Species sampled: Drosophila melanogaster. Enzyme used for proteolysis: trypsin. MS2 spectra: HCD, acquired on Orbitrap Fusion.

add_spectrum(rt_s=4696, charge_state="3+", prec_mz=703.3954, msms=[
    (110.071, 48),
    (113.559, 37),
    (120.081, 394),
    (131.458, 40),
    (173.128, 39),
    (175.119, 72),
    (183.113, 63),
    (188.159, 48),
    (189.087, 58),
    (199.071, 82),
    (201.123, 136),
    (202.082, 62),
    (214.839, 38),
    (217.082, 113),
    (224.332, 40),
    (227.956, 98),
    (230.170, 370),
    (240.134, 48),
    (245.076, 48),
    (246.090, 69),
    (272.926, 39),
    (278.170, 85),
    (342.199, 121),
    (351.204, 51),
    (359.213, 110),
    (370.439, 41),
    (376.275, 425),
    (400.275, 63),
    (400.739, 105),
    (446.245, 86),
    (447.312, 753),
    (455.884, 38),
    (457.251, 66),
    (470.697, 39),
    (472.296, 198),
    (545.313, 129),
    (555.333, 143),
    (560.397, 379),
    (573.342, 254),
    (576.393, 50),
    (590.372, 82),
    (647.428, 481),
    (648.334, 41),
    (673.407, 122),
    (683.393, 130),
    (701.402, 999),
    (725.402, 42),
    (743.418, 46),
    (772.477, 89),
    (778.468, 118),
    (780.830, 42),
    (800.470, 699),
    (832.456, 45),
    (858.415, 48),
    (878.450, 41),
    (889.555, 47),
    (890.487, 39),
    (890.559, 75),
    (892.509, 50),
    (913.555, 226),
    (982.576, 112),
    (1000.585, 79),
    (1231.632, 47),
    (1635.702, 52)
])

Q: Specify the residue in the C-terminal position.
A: Lysine, i.e. K.

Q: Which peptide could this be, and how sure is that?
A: {"[TMT6plex]-ELTQVLSESNMSLAK[TMT6plex]": 0.99}

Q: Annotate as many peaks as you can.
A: 173.128: LS-28 internal | 183.113: LS-18 internal | 189.087: SE-28 internal | 199.071: SE-18 internal | 201.123: LS internal | 202.082: SN internal | 217.082: SE internal | 230.170: whole tag | 246.090: NM internal | 359.213: b1 | 376.275: y1 | 447.312: y2 | 472.296: b2 | 555.333: b3-18 | 560.397: y3 | 573.342: b3 | 647.428: y4 | 673.407: a4 | 683.393: b4-18 | 701.402: b4 | 772.477: a5 | 778.468: y5 | 800.470: b5 | 892.509: y6 | 913.555: b6 | 982.576: b7-18 | 1000.585: b7